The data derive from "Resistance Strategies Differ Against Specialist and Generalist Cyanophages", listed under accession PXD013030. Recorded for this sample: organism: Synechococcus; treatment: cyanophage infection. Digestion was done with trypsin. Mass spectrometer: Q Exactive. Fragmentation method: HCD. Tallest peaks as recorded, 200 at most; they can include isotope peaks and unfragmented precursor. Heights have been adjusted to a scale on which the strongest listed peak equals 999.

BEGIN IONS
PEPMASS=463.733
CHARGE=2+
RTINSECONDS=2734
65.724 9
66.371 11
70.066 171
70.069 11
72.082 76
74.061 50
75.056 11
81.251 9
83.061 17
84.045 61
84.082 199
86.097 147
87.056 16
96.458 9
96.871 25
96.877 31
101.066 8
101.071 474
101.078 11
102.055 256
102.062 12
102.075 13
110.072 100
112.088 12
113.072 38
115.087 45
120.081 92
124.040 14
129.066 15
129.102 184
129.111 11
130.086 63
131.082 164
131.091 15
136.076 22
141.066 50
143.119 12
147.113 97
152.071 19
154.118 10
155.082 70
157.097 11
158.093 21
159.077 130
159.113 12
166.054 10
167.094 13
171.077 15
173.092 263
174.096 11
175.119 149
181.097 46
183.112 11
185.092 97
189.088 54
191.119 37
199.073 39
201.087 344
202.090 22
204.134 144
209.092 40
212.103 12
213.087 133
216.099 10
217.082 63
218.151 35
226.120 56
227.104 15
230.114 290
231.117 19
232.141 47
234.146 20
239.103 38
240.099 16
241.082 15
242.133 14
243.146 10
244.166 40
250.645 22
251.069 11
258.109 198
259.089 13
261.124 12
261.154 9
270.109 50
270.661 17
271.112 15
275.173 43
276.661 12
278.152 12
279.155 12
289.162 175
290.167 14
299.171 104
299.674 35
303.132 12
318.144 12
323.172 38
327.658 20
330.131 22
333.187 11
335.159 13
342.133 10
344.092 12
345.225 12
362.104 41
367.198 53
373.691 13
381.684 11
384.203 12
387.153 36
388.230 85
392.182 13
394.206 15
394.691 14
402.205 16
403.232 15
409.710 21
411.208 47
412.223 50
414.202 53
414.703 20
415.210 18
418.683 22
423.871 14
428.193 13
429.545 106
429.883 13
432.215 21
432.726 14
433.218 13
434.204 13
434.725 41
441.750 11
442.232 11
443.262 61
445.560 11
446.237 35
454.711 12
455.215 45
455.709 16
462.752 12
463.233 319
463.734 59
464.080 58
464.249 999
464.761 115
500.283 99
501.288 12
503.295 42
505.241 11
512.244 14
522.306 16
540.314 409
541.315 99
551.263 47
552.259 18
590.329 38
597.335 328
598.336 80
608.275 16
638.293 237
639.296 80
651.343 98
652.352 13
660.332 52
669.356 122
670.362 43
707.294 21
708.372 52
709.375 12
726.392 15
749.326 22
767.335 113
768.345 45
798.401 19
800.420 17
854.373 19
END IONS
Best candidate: [+57.0215]-AEEPPQAK, probability 60% / none of these, probability 40%
Observed mass: 925.451 Da
Peak identities:
- 101.071: a1
- 540.314: y5
- 230.114: a2
- 102.055: E immonium
- 84.082: K-NH3 immonium
- 258.109: b2
- 129.102: y1-H2O
- 70.066: P immonium
- 669.356: y6
- 541.315: y5 iso1
- 651.343: y6-H2O
- 147.113: y1
- 130.086: y1-NH3
- 84.045: E-H2O immonium
- 443.262: y4
- 463.734: precursor++
- 455.215: precursor-NH3++
- 670.362: y6 iso1
- 323.172: int. PPQ
- 387.153: b3
- 218.151: y2
- 798.401: y7
- 231.117: a2 iso1
- 270.661: y5++
- 240.099: b2-H2O
- 394.206: int. PPQA
- 129.066: b1
- 131.091: y1-NH3 iso1
- 652.352: y6-H2O iso1